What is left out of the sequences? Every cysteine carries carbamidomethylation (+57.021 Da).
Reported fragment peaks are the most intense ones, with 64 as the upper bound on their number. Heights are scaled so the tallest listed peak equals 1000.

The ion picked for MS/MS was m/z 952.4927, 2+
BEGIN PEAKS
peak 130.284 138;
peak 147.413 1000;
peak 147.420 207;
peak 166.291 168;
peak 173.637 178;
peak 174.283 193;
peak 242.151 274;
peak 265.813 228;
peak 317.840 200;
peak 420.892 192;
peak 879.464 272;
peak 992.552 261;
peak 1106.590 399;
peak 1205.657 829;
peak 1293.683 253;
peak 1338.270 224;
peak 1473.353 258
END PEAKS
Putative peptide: LQDENVVNLSQMSSLVK (90%)
PTMs: none | Elemental formula: C80H138N22O29S | Monoisotopic mass: 1902.9721 Da | Share of listed intensity explained: 39% | Bonds covered: 5 of 16 | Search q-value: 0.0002 | Precursor neutral mass: 1902.971 Da | Stretches of unproven order: L1-Q2, D3-V6, S10-K17
Peak labels: 242.15 -> b2 | 879.46 -> y8 | 992.55 -> y9 | 1106.59 -> y10 | 1205.66 -> y11

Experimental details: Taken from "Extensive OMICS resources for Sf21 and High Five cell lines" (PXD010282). The study covers Spodoptera frugiperda and Trichoplusia ni. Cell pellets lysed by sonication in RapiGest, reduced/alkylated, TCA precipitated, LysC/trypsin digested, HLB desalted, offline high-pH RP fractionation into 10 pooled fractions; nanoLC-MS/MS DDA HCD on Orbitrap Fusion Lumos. Sample conditions: strain: High Five; material: cells; extract: tryptic peptides, high pH reversed-phase prefractionated; method: MaxQuant Andromeda peak list, HCD FTMS. The protease here was trypsin. Note that fragments of known charge are reported as if singly charged.